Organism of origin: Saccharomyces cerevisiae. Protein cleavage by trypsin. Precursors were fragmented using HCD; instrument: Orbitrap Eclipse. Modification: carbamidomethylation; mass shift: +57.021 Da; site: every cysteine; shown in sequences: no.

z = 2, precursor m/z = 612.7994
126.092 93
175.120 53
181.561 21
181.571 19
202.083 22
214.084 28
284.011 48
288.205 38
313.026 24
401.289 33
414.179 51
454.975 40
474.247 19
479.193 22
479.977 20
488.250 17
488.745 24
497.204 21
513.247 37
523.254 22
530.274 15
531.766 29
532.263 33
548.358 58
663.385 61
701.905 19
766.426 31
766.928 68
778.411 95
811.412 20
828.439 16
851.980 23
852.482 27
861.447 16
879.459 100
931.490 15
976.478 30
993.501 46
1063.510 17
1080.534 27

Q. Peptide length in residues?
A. 11 residues.

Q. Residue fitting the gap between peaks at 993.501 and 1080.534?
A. It works out to 87.033, which fits serine (S) (residue mass 87.032).

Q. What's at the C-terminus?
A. Residue: arginine (R).

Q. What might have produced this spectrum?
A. GSSNTDDFLLR (confident, 99%)

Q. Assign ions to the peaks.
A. 175.120 [y(1)]; 202.083 [int. SN]; 214.084 [b(3)-H2O]; 288.205 [y(2)]; 401.289 [y(3)]; 488.250 [y(8)-H2O++]; 488.745 [y(8)-NH3++]; 531.766 [y(9)-H2O++]; 532.263 [y(9)-NH3++]; 548.358 [y(4)]; 663.385 [y(5)]; 778.411 [y(6)]; 861.447 [y(7)-H2O]; 879.459 [y(7)]; 976.478 [y(8)-NH3]; 993.501 [y(8)]; 1063.510 [y(9)-NH3]; 1080.534 [y(9)]

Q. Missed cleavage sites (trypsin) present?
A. Missed cleavages: none.